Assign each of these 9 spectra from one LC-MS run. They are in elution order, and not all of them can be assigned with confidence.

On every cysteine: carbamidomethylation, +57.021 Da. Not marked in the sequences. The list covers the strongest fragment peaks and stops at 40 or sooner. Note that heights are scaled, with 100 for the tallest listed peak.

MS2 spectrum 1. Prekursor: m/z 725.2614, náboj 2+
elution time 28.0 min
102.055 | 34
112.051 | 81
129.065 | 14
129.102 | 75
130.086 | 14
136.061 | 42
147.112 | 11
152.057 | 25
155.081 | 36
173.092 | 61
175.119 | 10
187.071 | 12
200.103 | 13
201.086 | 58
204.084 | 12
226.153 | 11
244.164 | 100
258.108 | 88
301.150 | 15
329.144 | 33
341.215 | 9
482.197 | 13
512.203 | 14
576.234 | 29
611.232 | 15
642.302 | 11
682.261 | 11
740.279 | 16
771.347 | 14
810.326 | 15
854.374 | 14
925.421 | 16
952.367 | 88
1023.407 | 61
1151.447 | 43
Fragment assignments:
y1: 147.11
y2: 244.16
y4: 482.20
y5: 611.23
y6: 740.28
b2: 201.09
b3: 258.11
b4: 329.14
y1-18: 129.10
y1-17: 130.09
y2-18: 226.15
y6-98: 642.30
y7-98: 771.35
y8-98: 952.37
y9-98: 1023.41
y9-98^2+: 512.20
y11-98: 1151.45
y11-98^2+: 576.23
a2: 173.09
a4: 301.15
int GA: 129.07
int EG: 187.07
int GAA: 200.10
Imm-E: 102.06
Sequences that fit:
1. AEGAAT(+79.97)EEEGT(+79.97)PK, probability 0.99

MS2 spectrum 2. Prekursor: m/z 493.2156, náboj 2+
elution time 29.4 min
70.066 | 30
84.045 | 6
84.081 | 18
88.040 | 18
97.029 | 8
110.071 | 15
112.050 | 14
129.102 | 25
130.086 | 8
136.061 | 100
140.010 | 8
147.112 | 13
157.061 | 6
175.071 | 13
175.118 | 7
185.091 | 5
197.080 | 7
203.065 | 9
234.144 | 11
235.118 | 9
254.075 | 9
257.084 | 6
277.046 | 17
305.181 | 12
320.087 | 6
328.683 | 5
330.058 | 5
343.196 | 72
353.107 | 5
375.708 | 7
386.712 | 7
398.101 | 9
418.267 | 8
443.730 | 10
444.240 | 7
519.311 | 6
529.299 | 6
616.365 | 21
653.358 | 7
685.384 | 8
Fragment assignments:
y1: 147.11
y2: 234.14
y3: 305.18
y4: 418.27
y5: 519.31
y6: 616.37
b2: 203.07
y1-18: 129.10
y1-17: 130.09
y7-98: 685.38
y7-98^2+: 343.20
y8-98^2+: 386.71
a1: 88.04
a2: 175.07
Imm-P: 70.07
Imm-K-17: 84.08
Sequences that fit:
1. DSS(+79.97)PTLASK, probability 0.99

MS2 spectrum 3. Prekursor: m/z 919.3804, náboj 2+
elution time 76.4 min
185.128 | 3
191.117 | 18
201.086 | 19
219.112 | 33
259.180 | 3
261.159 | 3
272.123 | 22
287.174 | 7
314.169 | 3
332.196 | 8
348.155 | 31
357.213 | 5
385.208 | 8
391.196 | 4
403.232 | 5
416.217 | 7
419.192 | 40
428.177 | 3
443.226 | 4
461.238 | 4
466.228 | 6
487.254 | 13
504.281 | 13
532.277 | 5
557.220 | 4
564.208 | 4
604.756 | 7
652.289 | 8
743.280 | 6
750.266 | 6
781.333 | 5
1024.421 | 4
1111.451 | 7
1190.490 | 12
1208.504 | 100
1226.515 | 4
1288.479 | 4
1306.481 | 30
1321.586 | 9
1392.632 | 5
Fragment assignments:
y4: 564.21
y6: 750.27
y11: 1306.48
b2: 219.11
b3: 348.16
b4: 419.19
b5: 532.28
y4-98: 466.23
y6-98: 652.29
y7-98: 781.33
y9-98: 1024.42
y10-98: 1111.45
y11-98: 1208.50
y11-18: 1288.48
y11-98^2+: 604.76
y12-98: 1321.59
y13-98: 1392.63
a2: 191.12
a4: 391.20
a5: 504.28
int AL: 185.13
int AE: 201.09
int AEA: 272.12
int EAL: 314.17
int AEAL: 385.21
int PSNE: 428.18
int PSNEE: 557.22
Sequences that fit:
1. FAEALPSNEEGESYS(+79.97)K, probability 0.65
2. FAEALPSNEEGES(+79.97)YSK, probability 0.30

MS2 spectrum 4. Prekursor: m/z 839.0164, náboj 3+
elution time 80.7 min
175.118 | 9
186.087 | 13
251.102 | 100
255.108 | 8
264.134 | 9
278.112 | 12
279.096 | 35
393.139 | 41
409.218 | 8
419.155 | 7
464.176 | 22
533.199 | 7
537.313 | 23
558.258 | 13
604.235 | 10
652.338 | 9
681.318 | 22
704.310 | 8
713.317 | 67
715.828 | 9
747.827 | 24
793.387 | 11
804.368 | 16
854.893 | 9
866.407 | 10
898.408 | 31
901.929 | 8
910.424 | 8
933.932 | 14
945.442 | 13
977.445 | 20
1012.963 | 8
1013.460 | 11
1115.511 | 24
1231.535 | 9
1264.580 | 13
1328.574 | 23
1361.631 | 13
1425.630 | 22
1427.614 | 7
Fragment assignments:
y1: 175.12
y3: 409.22
y4: 537.31
y5: 652.34
y7: 910.42
y11: 1328.57
y12: 1425.63
y12^2+: 713.32
b2: 279.10
b3: 393.14
b4: 464.18
y11-64: 1264.58
y12-64: 1361.63
y12-64^2+: 681.32
y12-18^2+: 704.31
y13-98^2+: 747.83
y14-98^2+: 804.37
y15-98^2+: 854.89
y16-98^2+: 898.41
y17-98^2+: 933.93
y18-98^2+: 977.45
y19-98^2+: 1012.96
b5-18: 533.20
b6-18: 604.24
a2: 251.10
int NA: 186.09
int YN: 278.11
int PSSM(+15.99): 419.16
y19-98^2+ isotope: 1013.46
Sequences that fit:
1. DYNASASTIS(+79.97)PPSSM(+15.99)EEDKFSR, probability 0.99

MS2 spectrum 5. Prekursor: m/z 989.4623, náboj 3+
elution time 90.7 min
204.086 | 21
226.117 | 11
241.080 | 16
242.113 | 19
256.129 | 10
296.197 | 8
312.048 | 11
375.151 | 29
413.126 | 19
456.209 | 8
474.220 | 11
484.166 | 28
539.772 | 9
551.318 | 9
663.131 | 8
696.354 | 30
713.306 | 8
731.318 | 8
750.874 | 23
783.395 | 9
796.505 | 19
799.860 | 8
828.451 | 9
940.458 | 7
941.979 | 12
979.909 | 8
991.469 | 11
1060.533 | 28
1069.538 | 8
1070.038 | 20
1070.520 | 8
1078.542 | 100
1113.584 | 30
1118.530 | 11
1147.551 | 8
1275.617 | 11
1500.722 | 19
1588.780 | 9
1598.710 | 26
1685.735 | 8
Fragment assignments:
y5: 696.35
y6: 783.40
y9: 1078.54
y9^2+: 539.77
y13: 1598.71
y13^2+: 799.86
y14: 1685.74
y20^2+: 1118.53
b4: 375.15
b5: 474.22
b7: 731.32
y9-18: 1060.53
y11-98: 1275.62
y13-98: 1500.72
y13-98^2+: 750.87
y17-98^2+: 941.98
y20-98^2+: 1069.54
b3-18: 242.11
b5-18: 456.21
b7-18: 713.31
int PQ: 226.12
int PAS: 256.13
int PVV: 296.20
int PASPVV: 551.32
y20-98^2+ isotope: 1070.04
Sequences that fit:
1. TSADVQEPASPVVSPQQS(+79.97)PPTSPHTWR, probability 0.90

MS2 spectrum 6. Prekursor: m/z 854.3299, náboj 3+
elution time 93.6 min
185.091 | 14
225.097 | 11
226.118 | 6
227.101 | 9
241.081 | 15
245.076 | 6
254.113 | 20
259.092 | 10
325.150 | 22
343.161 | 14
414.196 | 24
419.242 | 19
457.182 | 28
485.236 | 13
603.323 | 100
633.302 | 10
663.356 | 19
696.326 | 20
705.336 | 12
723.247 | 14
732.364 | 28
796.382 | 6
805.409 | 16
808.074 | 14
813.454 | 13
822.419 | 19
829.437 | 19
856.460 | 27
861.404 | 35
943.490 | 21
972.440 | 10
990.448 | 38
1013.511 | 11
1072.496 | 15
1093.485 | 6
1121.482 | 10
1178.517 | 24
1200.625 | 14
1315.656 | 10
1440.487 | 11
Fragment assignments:
y3: 419.24
y5: 603.32
y6: 732.36
y7: 861.40
y8: 990.45
y9: 1121.48
y10: 1178.52
b2: 225.10
b6: 723.25
b13: 1440.49
y8-18: 972.44
b4-98: 457.18
int PS: 185.09
int PAG: 226.12
int EP: 227.10
int EE-18: 241.08
int ED: 245.08
int EE: 259.09
Sequences that fit:
1. HSS(+79.97)YPAGTEEDEGMEEEPSPFR, probability 0.80
2. anything else, probability 0.20

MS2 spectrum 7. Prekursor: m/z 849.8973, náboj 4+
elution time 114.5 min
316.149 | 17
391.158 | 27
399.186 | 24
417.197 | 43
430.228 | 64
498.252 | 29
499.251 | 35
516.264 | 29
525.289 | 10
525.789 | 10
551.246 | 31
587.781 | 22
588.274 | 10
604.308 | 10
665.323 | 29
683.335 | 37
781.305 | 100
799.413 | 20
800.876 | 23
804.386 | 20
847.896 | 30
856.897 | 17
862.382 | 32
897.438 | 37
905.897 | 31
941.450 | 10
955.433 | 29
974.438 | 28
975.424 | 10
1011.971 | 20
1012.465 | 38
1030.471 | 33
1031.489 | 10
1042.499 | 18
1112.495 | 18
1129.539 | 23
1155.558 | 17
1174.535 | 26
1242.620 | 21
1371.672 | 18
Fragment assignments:
y4: 430.23
y7: 781.31
y7^2+: 391.16
y16^2+: 862.38
y17^2+: 905.90
y18^2+: 955.43
y19^2+: 1011.97
b4: 417.20
b5: 516.26
b12: 1174.54
y3-17: 316.15
y5-98: 499.25
y7-98: 683.34
y17-98^2+: 856.90
y23-98^2+: 1155.56
b4-18: 399.19
b5-18: 498.25
b8-18: 799.41
y19^2+ isotope: 1012.47
Sequences that fit:
1. TVTDVSTIDGNAAELVSGRPVSDTTEPSS(+79.97)PEGK, probability 0.85
2. anything else, probability 0.15

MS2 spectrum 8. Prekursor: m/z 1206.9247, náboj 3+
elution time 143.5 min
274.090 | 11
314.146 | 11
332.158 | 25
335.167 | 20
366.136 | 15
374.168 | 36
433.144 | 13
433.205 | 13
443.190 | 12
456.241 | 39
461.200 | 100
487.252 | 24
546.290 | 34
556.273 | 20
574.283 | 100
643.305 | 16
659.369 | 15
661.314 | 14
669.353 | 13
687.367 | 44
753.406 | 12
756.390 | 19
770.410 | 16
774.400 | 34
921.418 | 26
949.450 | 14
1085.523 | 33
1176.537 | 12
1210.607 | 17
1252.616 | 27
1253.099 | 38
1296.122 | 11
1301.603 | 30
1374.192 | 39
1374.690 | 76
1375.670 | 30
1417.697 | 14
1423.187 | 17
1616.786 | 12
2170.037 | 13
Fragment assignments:
y4: 456.24
y7: 753.41
y20: 2170.04
y20^2+: 1085.52
y27^2+: 1423.19
b3: 332.16
b4: 461.20
b5: 574.28
b6: 687.37
b7: 774.40
y27-98^2+: 1374.19
y28-98^2+: 1417.70
b3-18: 314.15
b4-18: 443.19
b5-18: 556.27
b6-18: 669.35
b7-18: 756.39
b25-18^2+: 1296.12
a4: 433.21
a5: 546.29
a6: 659.37
int PFE: 374.17
int PS(+79.97)AP: 433.14
int PFEI: 487.25
y27-98^2+ isotope: 1374.69
Sequences that fit:
1. SPFEIISPPASPPEMVGQRVPS(+79.97)APGQESPIPDPK, probability 0.30
2. SPFEIISPPAS(+79.97)PPEMVGQRVPSAPGQESPIPDPK, probability 0.15
3. SPFEIISPPASPPEMVGQRVPSAPGQES(+79.97)PIPDPK, probability 0.10
4. anything else, probability 0.45

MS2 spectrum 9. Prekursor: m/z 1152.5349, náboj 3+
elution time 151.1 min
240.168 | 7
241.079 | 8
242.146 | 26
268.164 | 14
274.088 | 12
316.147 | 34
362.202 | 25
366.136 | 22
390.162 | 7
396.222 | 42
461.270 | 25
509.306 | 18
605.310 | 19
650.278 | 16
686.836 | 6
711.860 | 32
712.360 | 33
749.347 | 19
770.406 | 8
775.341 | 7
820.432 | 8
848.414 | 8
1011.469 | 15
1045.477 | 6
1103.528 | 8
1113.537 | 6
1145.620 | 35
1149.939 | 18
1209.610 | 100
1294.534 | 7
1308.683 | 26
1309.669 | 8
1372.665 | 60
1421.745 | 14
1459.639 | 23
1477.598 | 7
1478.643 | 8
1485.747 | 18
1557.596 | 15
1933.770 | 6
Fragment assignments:
y3: 362.20
y4: 461.27
y10: 1209.61
y10^2+: 605.31
y11: 1372.67
y11^2+: 686.84
y12: 1485.75
b2: 242.15
b7-98: 775.34
b15-18: 1557.60
int PGL: 268.16
int PYE: 390.16
int PGLQ: 396.22
int PGLQI: 509.31
int PYEM(+15.99)L: 650.28
int PYEM(+15.99)LV: 749.35
Sequences that fit:
1. LQSTEFS(+79.97)PSGSETGSPGLQIYPYEM(+15.99)LVVTNK, probability 0.25
2. LQSTEFSPSGSETGS(+79.97)PGLQIYPYEM(+15.99)LVVTNK, probability 0.15
3. LQS(+79.97)TEFSPSGSETGSPGLQIYPYEM(+15.99)LVVTNK, probability 0.05
4. anything else, probability 0.55

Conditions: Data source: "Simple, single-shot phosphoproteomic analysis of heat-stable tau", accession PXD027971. Organisms in this study: Macaca mulatta and Rattus norvegicus. Sample conditions: material: dorsolateral prefrontal cortex; time: 19.5 years of age; age group: aged, low tau phosphorylation; extract: heat-stable fraction, TiO2 phosphopeptide enrichment. Protein digestion was performed with trypsin. The measurements were made on Q Exactive.